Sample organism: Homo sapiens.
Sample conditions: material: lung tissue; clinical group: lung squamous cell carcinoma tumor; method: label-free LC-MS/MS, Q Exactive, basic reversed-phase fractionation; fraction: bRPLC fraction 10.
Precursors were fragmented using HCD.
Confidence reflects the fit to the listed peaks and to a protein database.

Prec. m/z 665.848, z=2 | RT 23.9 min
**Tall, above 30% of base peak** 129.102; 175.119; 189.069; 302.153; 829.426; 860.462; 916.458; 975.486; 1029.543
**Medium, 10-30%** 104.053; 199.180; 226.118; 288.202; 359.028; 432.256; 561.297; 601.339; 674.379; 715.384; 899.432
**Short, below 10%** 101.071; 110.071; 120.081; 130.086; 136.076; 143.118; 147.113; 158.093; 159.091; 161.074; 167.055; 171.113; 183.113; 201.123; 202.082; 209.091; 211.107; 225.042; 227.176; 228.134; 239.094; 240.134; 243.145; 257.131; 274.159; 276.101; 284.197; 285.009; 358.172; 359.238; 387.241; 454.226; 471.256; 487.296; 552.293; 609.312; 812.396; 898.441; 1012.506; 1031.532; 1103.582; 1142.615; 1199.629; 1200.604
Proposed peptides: {"MGLLSNNNQALR": 0.99}
Mods: none
Molecular formula: C54H95N19O18S
Monoisotopic mass: 1329.6823 Da
Intensity explained: 59%
Bond coverage: 10 of 11
Protein: Ras GTPase-activating protein-binding protein 1 (G3BP1, Q13283)
Protein positions: 95-106
Species: Homo sapiens
Observed mass: 1329.681 Da
Annotated peaks: imm(Q) (101.071), imm(M) (104.053), internal-GL-CO (143.118), y1-NH3 (158.093), a2 (161.074), internal-GL (171.113), y1 (175.119), internal-LS-H2O (183.113), b2 (189.069), internal-LL-CO (199.180), internal-LS (201.123), internal-SN (202.082), internal-LL (227.176), a3 (274.159), internal-GLL (284.197), y2 (288.202), b3 (302.153), y3 (359.238), y4 (487.296), y5 (601.339), y6 (715.384), y7-NH3 (812.396), y7 (829.426), y8-H2O (898.441), y8-NH3 (899.432), y8 (916.458), y9-NH3 (1012.506), y9 (1029.543), y10 (1142.615)